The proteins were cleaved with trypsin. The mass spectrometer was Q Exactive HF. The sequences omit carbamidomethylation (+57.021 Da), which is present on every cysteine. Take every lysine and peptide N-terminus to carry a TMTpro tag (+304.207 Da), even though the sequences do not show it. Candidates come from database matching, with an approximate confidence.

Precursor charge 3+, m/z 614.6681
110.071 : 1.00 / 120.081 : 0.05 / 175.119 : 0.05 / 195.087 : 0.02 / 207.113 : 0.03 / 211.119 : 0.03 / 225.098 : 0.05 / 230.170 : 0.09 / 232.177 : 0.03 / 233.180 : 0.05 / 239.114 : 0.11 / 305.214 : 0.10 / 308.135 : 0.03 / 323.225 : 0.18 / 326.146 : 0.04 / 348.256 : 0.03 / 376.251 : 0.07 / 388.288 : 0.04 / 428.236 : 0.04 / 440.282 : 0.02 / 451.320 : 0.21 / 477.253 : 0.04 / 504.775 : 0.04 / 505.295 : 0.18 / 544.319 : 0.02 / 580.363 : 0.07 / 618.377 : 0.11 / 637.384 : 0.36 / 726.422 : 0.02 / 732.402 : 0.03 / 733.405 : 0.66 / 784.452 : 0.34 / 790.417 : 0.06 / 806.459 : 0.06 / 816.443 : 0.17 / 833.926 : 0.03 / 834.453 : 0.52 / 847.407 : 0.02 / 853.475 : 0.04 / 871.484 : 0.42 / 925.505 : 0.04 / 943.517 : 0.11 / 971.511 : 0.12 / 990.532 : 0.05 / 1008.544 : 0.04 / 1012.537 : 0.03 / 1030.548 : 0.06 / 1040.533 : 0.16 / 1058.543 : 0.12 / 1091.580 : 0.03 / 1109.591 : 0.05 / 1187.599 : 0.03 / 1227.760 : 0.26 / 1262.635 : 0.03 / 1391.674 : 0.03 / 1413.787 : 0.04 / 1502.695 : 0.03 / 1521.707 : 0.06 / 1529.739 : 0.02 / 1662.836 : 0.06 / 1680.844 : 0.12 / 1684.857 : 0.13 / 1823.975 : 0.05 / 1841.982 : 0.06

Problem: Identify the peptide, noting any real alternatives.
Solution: AEIDTHSFGEK
Est. probability: 0.99

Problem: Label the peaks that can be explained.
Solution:
110.071  immonium H
120.081  immonium F
211.119  TH-CO internal
225.098  HS internal
239.114  TH internal
305.214  tag ion
308.135  THS-H2O internal
326.146  THS internal
348.256  a1
376.251  b1
451.320  y1
477.253  b6-H2O^2+
504.775  y6^2+
505.295  b2
580.363  y2
618.377  b3
637.384  y3
733.405  b4
784.452  y4
806.459  a5
816.443  b5-H2O
834.453  b5
853.475  y5-H2O
871.484  y5
943.517  a6
971.511  b6
990.532  y6-H2O
1008.544  y6
1030.548  a7
1040.533  b7-H2O
1058.543  b7
1091.580  y7-H2O
1109.591  y7
1187.599  b8-H2O
1262.635  b9
1391.674  b10
1841.982  parent

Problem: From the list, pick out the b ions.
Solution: b1, b2, b3, b4, b5, b6, b7, b9 and b10.

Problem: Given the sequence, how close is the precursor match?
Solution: Calculation gives m/z 614.6678, hence an error of +0.5 ppm.

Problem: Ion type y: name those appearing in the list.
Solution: y1, y2, y3, y4, y5, y6 and y7.

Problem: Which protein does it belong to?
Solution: BCL2 interacting protein 3 (Bnip3, Q9ET45), residues 73 to 83.